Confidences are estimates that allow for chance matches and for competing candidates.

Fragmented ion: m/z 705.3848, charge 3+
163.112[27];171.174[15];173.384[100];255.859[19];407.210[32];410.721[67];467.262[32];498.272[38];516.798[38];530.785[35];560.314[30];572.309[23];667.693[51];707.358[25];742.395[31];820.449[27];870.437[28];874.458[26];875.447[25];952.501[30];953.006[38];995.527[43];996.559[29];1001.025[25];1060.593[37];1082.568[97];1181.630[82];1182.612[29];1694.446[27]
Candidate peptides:
1. LPGVSTQHIVSPGVYQLYR | good, 90%
Molecular formula: C97H152N26O27
Calculated monoisotopic mass: 2113.1320 Da
Explained intensity: 57%
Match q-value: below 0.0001
Protein: Membrane transport protein mmpL8 (mmpL8, A0A0D8FY34)
Location: 487-505
Observed mass: 2113.133 Da
Order not fixed by the main ion series: G3-V4, S5-H8, P12-V14, Y15-R19
Peak labels: y9 = 1082.568, y10 = 1181.630, b8^2 = 410.721, y18^3 = 667.693, y8 = 995.527, y8^2 = 498.272, b10^2 = 516.798, y17^2+i = 953.006, b9^2 = 467.262, y5 = 742.395, b11^2 = 560.314, y17^2 = 952.501, y15^2 = 874.458, y18^2 = 1001.025

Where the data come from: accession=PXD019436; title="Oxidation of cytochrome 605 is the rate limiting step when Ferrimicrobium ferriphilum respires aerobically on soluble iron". The sample was obtained from Ferrimicrobium acidiphilum DSM 19497. Recorded for this sample: strain: DSM 19497; material: cells. Proteins were subjected to digestion with trypsin. Instrument: Orbitrap Fusion; fragmentation: HCD.